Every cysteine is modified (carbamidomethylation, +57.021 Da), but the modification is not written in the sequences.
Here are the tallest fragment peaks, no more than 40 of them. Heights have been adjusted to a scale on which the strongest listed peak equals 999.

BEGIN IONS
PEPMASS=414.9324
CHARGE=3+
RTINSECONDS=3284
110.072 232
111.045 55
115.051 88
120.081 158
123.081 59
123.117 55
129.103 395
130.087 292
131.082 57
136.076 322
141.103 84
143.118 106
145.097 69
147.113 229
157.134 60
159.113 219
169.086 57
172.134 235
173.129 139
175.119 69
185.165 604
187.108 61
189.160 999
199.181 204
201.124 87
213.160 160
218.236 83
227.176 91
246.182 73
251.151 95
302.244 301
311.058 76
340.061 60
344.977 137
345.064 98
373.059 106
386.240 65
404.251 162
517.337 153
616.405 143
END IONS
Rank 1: VIATK(+114.04)VLGTVK
Probability correct: 50%
Competing matches: VLATK(+114.04)VLGTVK (50%)
The I/L forms fit the peaks equally well.
Labelled peaks under the best match: 147.113 is y1, 246.182 is y2, 404.251 is y4, 517.337 is y5, 616.405 is y6, 213.160 is b2, 129.103 is y1-H2O, 130.087 is y1-NH3, 386.240 is y4-H2O, 185.165 is a2

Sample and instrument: The sample was taken from Homo sapiens. Sample conditions: strain: U2OS; material: cells; treatment: MG132 (proteasome inhibitor); dose: 10 µM; time: 4 h; medium: DMEM with 10% fetal bovine serum; extract: diGly (K-ε-GG) antibody enrichment; fraction: pool P1. The proteins were cleaved with trypsin. Tandem mass spectra were obtained on Q Exactive by means of HCD fragmentation.